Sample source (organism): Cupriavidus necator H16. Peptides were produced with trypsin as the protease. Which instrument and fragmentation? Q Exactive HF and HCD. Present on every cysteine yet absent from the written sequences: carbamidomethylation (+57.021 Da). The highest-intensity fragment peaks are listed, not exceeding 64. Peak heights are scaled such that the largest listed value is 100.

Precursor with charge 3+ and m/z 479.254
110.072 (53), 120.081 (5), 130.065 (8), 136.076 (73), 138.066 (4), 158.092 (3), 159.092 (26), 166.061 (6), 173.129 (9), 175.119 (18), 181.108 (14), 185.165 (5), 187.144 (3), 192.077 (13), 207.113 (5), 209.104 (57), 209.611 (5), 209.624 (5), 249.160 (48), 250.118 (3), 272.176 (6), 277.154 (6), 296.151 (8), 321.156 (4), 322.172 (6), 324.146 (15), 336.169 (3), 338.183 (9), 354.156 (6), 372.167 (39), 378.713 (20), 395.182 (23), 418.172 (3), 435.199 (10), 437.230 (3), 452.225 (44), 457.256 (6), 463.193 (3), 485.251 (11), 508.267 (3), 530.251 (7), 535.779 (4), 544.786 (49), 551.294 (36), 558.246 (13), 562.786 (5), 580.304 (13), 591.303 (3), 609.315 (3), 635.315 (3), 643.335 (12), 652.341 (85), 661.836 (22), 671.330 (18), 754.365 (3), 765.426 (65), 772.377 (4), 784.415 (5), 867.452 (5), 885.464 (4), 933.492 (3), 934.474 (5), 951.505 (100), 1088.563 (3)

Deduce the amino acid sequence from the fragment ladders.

The precursor has m/z 479.254 and charge 3+, which gives a neutral mass of 1434.740 Da.

The y series is read from the C-terminus and starts from water plus a proton (19.018):
y1 175.119: +156.101 = R
y2 338.183: +163.064 = Y
y3 452.225: +114.042 = N
y4 551.294: +99.069 = V
y5 652.341: +101.047 = T
y6 765.426: +113.085 = L/I
y7 951.505: +186.079 = W
y8 1088.563: +137.058 = H
The gap from the last y ion to the whole peptide (MH+) is 347.18, which corresponds to a gap of unknown composition

b ladder as read from the N-terminus, with a proton (1.007) as the base:
b2 277.154: +276.147 = tentatively L/I + Y, order unknown
b4 485.251: +208.097 = tentatively A + H, order unknown
b5 671.330: +186.079 = W
b6 784.415: +113.085 = L/I
b7 885.464: +101.049 = T

Given the precursor mass, the b ion at 277.154 and the y ion at 1088.563 break bonds that are 71.04 apart: A

These singly charged ions give only part of the sequence: [gap 276.147]AHWLTVNYR. Each L may be isoleucine.

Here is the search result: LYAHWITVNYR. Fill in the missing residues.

LY weighs 276.147, for the gap of 276.147.
Total: 1434.741 Da calculated, 1434.740 Da from the precursor.

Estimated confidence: secure, 99%
Identified fragments: Imm-H at 110.07 | Imm-Y at 136.08 | y1-17 at 158.09 | Imm-W at 159.09 | y1 at 175.12 | int(AH-28) at 181.11 | int(AH) at 209.10 | a2 at 249.16 | b2 at 277.15 | int(HW-28) at 296.15 | y2-17 at 321.16 | int(HW) at 324.15 | b5^2 at 336.17 | y2 at 338.18 | int(YAH) at 372.17 | int(AHW) at 395.18 | y3-17 at 435.20 | int(HWI) at 437.23 | y3 at 452.23 | a4 at 457.26 | b4 at 485.25 | int(AHWI) at 508.27 | y8-18^2 at 535.78 | y8^2 at 544.79 | y4 at 551.29 | int(YAHW) at 558.25 | y9^2 at 580.30 | y5-17 at 635.32 | a5 at 643.34 | y5 at 652.34 | y10^2 at 661.84 | b5 at 671.33 | y6 at 765.43 | b6 at 784.42 | b7-18 at 867.45 | b7 at 885.46 | y7-18 at 933.49 | y7-17 at 934.47 | y7 at 951.51 | y8 at 1088.56